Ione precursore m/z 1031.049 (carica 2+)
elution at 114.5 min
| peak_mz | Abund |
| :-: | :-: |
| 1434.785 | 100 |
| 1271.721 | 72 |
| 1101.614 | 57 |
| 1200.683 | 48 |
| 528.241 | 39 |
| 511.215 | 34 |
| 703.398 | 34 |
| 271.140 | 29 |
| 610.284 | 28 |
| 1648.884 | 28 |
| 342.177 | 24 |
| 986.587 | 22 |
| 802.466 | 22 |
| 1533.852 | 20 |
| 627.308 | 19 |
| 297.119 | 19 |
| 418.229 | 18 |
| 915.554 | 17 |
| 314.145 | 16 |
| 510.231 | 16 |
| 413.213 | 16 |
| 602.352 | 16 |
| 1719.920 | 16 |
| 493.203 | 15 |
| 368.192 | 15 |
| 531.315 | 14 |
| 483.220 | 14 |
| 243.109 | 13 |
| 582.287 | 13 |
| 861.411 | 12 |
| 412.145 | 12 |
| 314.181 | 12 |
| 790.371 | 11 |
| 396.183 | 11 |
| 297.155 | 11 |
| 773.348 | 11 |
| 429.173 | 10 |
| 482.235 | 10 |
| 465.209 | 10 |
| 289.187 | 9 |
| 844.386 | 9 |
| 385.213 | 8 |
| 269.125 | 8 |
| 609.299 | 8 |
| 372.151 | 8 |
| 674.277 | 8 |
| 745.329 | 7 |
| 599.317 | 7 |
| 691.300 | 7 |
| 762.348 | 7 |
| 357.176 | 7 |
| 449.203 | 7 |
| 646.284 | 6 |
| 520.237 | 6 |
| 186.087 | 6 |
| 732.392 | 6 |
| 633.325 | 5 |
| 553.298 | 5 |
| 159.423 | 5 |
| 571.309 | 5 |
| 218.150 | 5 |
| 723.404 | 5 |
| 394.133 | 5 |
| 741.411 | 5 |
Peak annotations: 186.087 is internal NA | 218.150 is y(2) | 243.109 is internal GNA | 271.140 is b(3) | 289.187 is y(3) | 314.145 is internal GNAA | 314.181 is a(4) | 342.177 is b(4) | 357.176 is internal AADV | 372.151 is internal NAAD | 396.183 is b(5)-NH3 | 413.213 is b(5) | 418.229 is y(4) | 449.203 is internal ADVY | 510.231 is b(6)-H2O | 511.215 is b(6)-NH3 | 528.241 is b(6) | 531.315 is y(5) | 599.317 is a(7) | 602.352 is y(6) | 609.299 is b(7)-H2O | 610.284 is b(7)-NH3 | 627.308 is b(7) | 703.398 is y(7) | 773.348 is b(8)-NH3 | 790.371 is b(8) | 802.466 is y(8) | 844.386 is b(9)-NH3 | 861.411 is b(9) | 915.554 is y(9) | 986.587 is y(10) | 1101.614 is y(11) | 1200.683 is y(12) | 1271.721 is y(13) | 1434.785 is y(14) | 1533.852 is y(15) | 1648.884 is y(16) | 1719.920 is y(17)
Interpretation: VGNAADVYAVDALVTAIEAAK (near certain)
Modified residues: none
Chemical formula: C91H149N23O31
Calculated mass: 2060.0790 Da
Residues the ladder does not order: V1-N3, A20-K21

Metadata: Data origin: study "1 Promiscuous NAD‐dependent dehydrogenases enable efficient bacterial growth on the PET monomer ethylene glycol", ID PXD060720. Sample species: Paracoccus denitrificans SD1. The sample: material: cells. Peptides were produced with trypsin as the protease. Mass spectrometer Orbitrap Exploris 480, fragmentation HCD.